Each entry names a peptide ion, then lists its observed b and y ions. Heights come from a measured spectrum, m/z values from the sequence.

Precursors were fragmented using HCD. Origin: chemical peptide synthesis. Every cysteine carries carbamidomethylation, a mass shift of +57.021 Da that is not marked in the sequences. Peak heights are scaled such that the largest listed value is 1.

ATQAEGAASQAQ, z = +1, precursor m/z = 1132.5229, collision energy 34
147.0764 ... 0.36 (y1)
173.0921 ... 0.14 (b2)
218.1135 ... 0.56 (y2)
301.1506 ... 1.00 (b3)
346.1721 ... 0.21 (y3)
372.1878 ... 0.89 (b4)
433.2041 ... 0.23 (y4)
501.2303 ... 0.32 (b5)
504.2412 ... 0.14 (y5)
558.2518 ... 0.29 (b6)
575.2784 ... 0.04 (y6)
629.2889 ... 0.45 (b7)
632.2998 ... 0.09 (y7)
700.3260 ... 0.20 (b8)
761.3424 ... 0.02 (y8)
787.3581 ... 0.07 (b9)
832.3795 ... 0.01 (y9)
915.4166 ... 0.03 (b10)
986.4537 ... 0.04 (b11)

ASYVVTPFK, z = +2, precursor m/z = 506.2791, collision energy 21
147.1128 ... 0.23 (y1)
159.0764 ... 0.36 (b2)
322.1397 ... 0.32 (b3)
391.2340 ... 0.19 (y3)
421.2082 ... 0.37 (b4)
427.2445 ... 0.80 (y7++)
470.7606 ... 0.10 (y8++)
492.2816 ... 0.59 (y4)
520.2766 ... 0.16 (b5)
591.3501 ... 1.00 (y5)
621.3243 ... 0.11 (b6)
690.4185 ... 0.73 (y6)
853.4818 ... 0.52 (y7)

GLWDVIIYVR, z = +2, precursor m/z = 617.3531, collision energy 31
171.1128 ... 0.09 (b2)
175.1190 ... 0.12 (y1)
274.1874 ... 0.07 (y2)
357.1921 ... 0.06 (b3)
437.2507 ... 0.27 (y3)
472.2191 ... 0.15 (b4)
532.3004 ... 0.05 (y8++)
550.3348 ... 0.59 (y4)
571.2875 ... 0.12 (b5)
663.4188 ... 1.00 (y5)
684.3715 ... 0.04 (b6)
762.4872 ... 0.52 (y6)
797.4556 ... 0.01 (b7)
877.5142 ... 0.86 (y7)
1063.5935 ... 0.38 (y8)

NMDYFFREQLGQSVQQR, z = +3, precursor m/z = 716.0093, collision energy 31
175.1190 ... 0.23 (y1)
246.0907 ... 0.24 (b2)
303.1775 ... 0.04 (y2)
361.1176 ... 0.17 (b3)
431.2361 ... 0.09 (y3)
524.1810 ... 0.04 (b4)
617.3365 ... 0.24 (y5)
664.8551 ... 0.12 (y11++)
738.3893 ... 0.30 (y12++)
745.3951 ... 0.12 (y6)
802.4166 ... 0.35 (y7)
811.9235 ... 0.49 (y13++)
893.4552 ... 0.62 (y14++)
915.5007 ... 0.10 (y8)
922.4252 ... 0.04 (b15++)
950.9686 ... 1.00 (y15++)
986.4545 ... 0.03 (b16++)
1016.4889 ... 0.11 (y16++)
1043.5592 ... 0.05 (y9)
1231.5200 ... 0.03 (b9)

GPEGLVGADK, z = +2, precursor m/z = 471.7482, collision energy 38
147.1128 ... 0.40 (y1)
155.0815 ... 1.00 (b2)
262.1397 ... 0.47 (y2)
284.1241 ... 0.24 (b3)
333.1768 ... 0.23 (y3)
341.1456 ... 0.08 (b4)
390.1983 ... 0.98 (y4)
443.2375 ... 0.18 (y9++)
454.2296 ... 0.07 (b5)
489.2667 ... 0.59 (y5)
602.3508 ... 0.14 (y6)
659.3723 ... 0.69 (y7)
788.4149 ... 0.44 (y8)
796.3835 ... 0.03 (b9)

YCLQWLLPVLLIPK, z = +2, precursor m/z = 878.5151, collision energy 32
147.1128 ... 0.12 (y1)
244.1656 ... 0.72 (y2)
324.1013 ... 1.00 (b2)
357.2496 ... 0.15 (y3)
437.1853 ... 0.30 (b3)
470.3337 ... 0.08 (y4)
565.2439 ... 0.14 (b4)
583.4178 ... 0.08 (y5)
751.3232 ... 0.12 (b5)
779.5389 ... 0.40 (y7)
864.4073 ... 0.09 (b6)
892.6230 ... 0.25 (y8)
977.4913 ... 0.10 (b7)
1005.7071 ... 0.22 (y9)
1173.6125 ... 0.04 (b9)
1191.7864 ... 0.28 (y10)
1319.8450 ... 0.08 (y11)
1432.9291 ... 0.09 (y12)

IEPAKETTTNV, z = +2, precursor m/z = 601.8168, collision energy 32
118.0863 ... 0.07 (y1)
232.1292 ... 0.25 (y2)
243.1339 ... 0.70 (b2)
333.1768 ... 0.05 (y3)
340.1867 ... 0.01 (b3)
434.2245 ... 0.02 (y4)
480.7535 ... 0.44 (y9++)
535.2722 ... 0.03 (y5)
543.2773 ... 0.02 (b10++)
664.3148 ... 0.03 (y6)
668.3614 ... 0.02 (b6)
769.4091 ... 0.02 (b7)
792.4098 ... 0.15 (y7)
863.4469 ... 0.13 (y8)
960.4996 ... 1.00 (y9)
971.5044 ... 0.03 (b9)
1089.5422 ... 0.03 (y10)

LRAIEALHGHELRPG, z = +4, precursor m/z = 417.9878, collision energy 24
171.1184 ... 0.01 (b3++)
173.0921 ... 0.08 (y2)
221.6423 ... 0.01 (y4++)
227.6604 ... 0.01 (b4++)
270.1924 ... 0.05 (b2)
286.1635 ... 0.02 (y5++)
292.1818 ... 0.08 (b5++)
301.4912 ... 0.20 (y8+++)
327.7003 ... 0.05 (b6++)
329.1932 ... 0.09 (y3)
339.1859 ... 0.11 (y9+++)
341.2296 ... 0.15 (b3)
354.6930 ... 0.03 (y6++)
362.8650 ... 0.24 (y10+++)
366.8771 ... 0.11 (b10+++)
383.2037 ... 0.18 (y7++)
405.8792 ... 0.04 (y11+++)
409.8913 ... 0.07 (b11+++)
442.2773 ... 0.18 (y4)
443.5739 ... 0.01 (y12+++)
447.5860 ... 0.01 (b12+++)
451.7332 ... 1.00 (y8++)
454.3136 ... 0.35 (b4)
481.2825 ... 0.03 (b9++)
499.6197 ... 0.03 (b13+++)
508.2752 ... 0.32 (y9++)
519.2866 ... 0.07 (y14+++)
543.7938 ... 0.58 (y10++)
549.8120 ... 0.15 (b10++)
571.3198 ... 0.13 (y5)
583.3562 ... 0.25 (b5)
608.3151 ... 0.30 (y11++)
614.3333 ... 0.03 (b11++)
654.3933 ... 0.26 (b6)
664.8571 ... 0.01 (y12++)
708.3787 ... 0.04 (y6)
765.4002 ... 0.08 (y7)
767.4774 ... 0.06 (b7)
902.4591 ... 0.01 (y8)
961.5578 ... 0.01 (b9)

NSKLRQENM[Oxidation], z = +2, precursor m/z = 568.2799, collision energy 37
166.0532 ... 1.00 (y1)
202.0822 ... 0.21 (b2)
280.0962 ... 0.24 (y2)
330.1772 ... 0.07 (b3)
364.2141 ... 0.04 (b6++)
428.7354 ... 0.23 (b7++)
443.2613 ... 0.14 (b4)
467.7424 ... 0.22 (y7++)
485.7569 ... 0.16 (b8++)
511.2584 ... 0.23 (y8++)
599.3624 ... 0.18 (b5)
693.2985 ... 0.42 (y5)
727.4210 ... 0.10 (b6)
806.3825 ... 0.77 (y6)
856.4636 ... 0.45 (b7)
934.4775 ... 0.29 (y7)
970.5065 ... 0.38 (b8)
1021.5095 ... 0.09 (y8)

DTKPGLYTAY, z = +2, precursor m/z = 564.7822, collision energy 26
182.0812 ... 1.00 (y1)
217.0819 ... 0.11 (b2)
253.1183 ... 0.48 (y2)
345.1768 ... 0.07 (b3)
354.1660 ... 0.10 (y3)
388.2029 ... 0.03 (b7++)
438.7267 ... 0.16 (b8++)
442.2296 ... 0.01 (b4)
456.7449 ... 0.02 (y8++)
474.2453 ... 0.04 (b9++)
499.2511 ... 0.03 (b5)
517.2293 ... 0.06 (y4)
612.3351 ... 0.19 (b6)
775.3985 ... 0.27 (b7)
784.3876 ... 0.38 (y7)
876.4462 ... 0.40 (b8)
912.4825 ... 0.22 (y8)
947.4833 ... 0.58 (b9)

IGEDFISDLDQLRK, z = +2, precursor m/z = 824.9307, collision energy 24
147.1128 ... 0.04 (y1)
171.1128 ... 0.07 (b2)
300.1554 ... 0.08 (b3)
303.2139 ... 0.10 (y2)
415.1823 ... 0.21 (b4)
416.2980 ... 0.06 (y3)
544.3090 ... 0.01 (y9++)
544.3566 ... 0.34 (y4)
562.2507 ... 0.33 (b5)
617.8431 ... 0.27 (y10++)
659.3835 ... 0.15 (y5)
675.3566 ... 0.30 (y11++)
739.8779 ... 0.23 (y12++)
751.8779 ... 0.16 (b13++)
762.3668 ... 0.03 (b7)
768.3887 ... 0.43 (y13++)
772.4676 ... 0.29 (y6)
877.3938 ... 0.20 (b8)
887.4945 ... 0.20 (y7)
974.5266 ... 1.00 (y8)
990.4778 ... 0.04 (b9)
1087.6106 ... 0.40 (y9)
1105.5048 ... 0.16 (b10)
1233.5634 ... 0.03 (b11)
1234.6790 ... 0.14 (y10)
1346.6475 ... 0.03 (b12)
1349.7059 ... 0.06 (y11)
1502.7485 ... 0.03 (b13)
1535.7700 ... 0.02 (y13)

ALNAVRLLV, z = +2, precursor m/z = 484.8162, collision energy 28
118.0863 ... 0.07 (y1)
185.1284 ... 0.25 (b2)
231.1703 ... 0.04 (y2)
299.1714 ... 0.11 (b3)
313.1927 ... 0.07 (b6++)
344.2544 ... 0.01 (y3)
369.7347 ... 0.03 (b7++)
370.2085 ... 0.04 (b4)
392.7556 ... 0.01 (y7++)
426.2767 ... 0.01 (b8++)
449.2976 ... 0.01 (y8++)
469.2769 ... 0.01 (b5)
500.3555 ... 0.12 (y4)
599.4239 ... 0.29 (y5)
625.3780 ... 0.06 (b6)
670.4610 ... 0.30 (y6)
738.4621 ... 0.16 (b7)
784.5040 ... 1.00 (y7)
851.5461 ... 0.08 (b8)
897.5880 ... 0.01 (y8)